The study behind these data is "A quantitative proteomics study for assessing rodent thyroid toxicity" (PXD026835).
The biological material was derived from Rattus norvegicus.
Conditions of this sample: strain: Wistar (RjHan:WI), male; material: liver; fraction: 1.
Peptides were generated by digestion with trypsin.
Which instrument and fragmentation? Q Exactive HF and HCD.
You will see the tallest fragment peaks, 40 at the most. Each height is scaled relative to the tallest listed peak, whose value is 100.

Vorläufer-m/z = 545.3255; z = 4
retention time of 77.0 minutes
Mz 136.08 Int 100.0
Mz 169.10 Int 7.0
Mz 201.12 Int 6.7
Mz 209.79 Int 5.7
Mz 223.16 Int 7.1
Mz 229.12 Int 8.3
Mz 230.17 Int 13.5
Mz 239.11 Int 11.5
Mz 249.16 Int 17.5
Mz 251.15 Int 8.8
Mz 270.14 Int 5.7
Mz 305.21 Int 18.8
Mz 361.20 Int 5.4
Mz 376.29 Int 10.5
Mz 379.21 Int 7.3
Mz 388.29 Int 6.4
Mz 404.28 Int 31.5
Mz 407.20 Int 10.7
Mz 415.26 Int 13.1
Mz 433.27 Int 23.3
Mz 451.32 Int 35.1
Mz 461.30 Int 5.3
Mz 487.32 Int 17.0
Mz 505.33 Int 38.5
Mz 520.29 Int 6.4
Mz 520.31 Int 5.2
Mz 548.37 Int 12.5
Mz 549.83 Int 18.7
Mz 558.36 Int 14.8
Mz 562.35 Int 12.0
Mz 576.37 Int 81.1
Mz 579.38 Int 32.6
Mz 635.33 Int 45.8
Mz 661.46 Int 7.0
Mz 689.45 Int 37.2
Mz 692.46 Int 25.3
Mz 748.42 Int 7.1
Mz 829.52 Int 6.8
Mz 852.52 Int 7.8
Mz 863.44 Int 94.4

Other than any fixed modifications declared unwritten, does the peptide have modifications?
Yes, as follows: a TMTpro tag on the N-terminus and a TMTpro tag on K14.

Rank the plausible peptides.
(+304.21)-VTAIYIDPATHLQK(+304.21)
P(correct): 0.99

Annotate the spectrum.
{"imm Y": 136.08, "internal PA": 169.10, "internal ID-CO": 201.12, "internal HL-CO": 223.16, "internal ID": 229.12, "internal TH": 239.11, "internal HL": 251.15, "internal PAT": 270.14, "whole tag": 305.21, "a1": 376.29, "internal HLQ": 379.21, "b1": 404.28, "internal PATH": 407.20, "y4(2+)": 415.26, "y1": 451.32, "b2-H2O": 487.32, "b2": 505.33, "internal PATHL": 520.29, "a3": 548.37, "y7(2+)": 549.83, "b3-H2O": 558.36, "y2-NH3": 562.35, "b3": 576.37, "y2": 579.38, "a4": 661.46, "b4": 689.45, "y3": 692.46, "y4": 829.52, "b5": 852.52}

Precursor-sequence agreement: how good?
Calculation gives m/z 545.3249, hence an error of +1.1 ppm.